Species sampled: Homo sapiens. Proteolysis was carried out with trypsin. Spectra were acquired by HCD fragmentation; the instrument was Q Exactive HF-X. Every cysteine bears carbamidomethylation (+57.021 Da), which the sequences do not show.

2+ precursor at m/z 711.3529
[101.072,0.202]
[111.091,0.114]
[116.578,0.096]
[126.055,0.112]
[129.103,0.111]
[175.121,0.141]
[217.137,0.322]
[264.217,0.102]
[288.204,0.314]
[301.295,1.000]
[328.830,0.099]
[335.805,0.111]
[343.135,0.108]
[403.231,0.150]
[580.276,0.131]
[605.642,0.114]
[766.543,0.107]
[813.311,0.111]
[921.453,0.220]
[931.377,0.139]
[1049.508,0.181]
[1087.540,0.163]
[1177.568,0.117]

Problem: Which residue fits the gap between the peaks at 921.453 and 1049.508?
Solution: Here the gap is 128.055, a match for glutamine (Q) with its residue mass of 128.059.

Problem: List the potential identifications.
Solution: MLQQSTCGLDLR 99%

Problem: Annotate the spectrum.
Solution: {"175.121": "y1", "288.204": "y2", "403.231": "y3", "921.453": "y8", "1049.508": "y9", "1177.568": "y10", "580.276": "y10-H2O²⁺", "217.137": "a2", "101.072": "Q immonium"}